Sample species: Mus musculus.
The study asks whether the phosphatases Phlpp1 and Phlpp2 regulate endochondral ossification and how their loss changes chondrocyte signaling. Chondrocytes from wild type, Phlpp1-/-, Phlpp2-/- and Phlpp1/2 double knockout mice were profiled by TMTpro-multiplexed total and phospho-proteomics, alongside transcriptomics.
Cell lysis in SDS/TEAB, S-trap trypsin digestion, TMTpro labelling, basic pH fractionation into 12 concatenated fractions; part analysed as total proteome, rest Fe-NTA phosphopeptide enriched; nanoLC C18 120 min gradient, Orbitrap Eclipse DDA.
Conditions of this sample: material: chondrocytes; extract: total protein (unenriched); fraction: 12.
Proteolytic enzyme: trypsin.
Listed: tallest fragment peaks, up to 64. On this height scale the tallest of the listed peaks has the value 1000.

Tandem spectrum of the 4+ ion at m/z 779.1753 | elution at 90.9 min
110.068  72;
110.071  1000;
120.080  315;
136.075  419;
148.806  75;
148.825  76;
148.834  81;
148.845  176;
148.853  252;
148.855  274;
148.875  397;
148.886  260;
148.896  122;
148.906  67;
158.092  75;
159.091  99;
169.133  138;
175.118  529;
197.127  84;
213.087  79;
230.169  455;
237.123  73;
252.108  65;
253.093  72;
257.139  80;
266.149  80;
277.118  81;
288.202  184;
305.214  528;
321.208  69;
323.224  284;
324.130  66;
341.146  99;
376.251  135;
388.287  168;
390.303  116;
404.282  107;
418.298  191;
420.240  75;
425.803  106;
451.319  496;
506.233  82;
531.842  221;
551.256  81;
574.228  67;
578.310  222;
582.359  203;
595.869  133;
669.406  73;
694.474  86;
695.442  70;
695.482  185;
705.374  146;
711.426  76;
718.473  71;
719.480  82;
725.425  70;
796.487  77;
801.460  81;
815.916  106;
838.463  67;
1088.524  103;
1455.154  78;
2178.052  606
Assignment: (tmtpro)-IK(tmtpro)PDQFTYTSDHFETIMK(tmtpro) [99%]
Mods: a TMTpro tag on the N-terminus, a TMTpro tag on K2 and a TMTpro tag on K18
Formula: C124[13C]21H224N26[15N]6O40S
Calculated monoisotopic mass: 3112.6725 Da
Observed mass: 3112.672 Da
Residues whose order the peaks leave open: P3-D4, T7-Y8, T9-E14
Interpreted peaks:
451.32 y1
582.36 y2
695.44 y3
796.49 y4
418.30 b1
425.80 b2(2+)
531.84 b4(2+)
595.87 b5(2+)
669.41 b6(2+)
801.46 b8(2+)
390.30 a1
341.15 PDQ internal
110.07 imm. H
120.08 imm. F
136.08 imm. Y
305.21 cleaved tag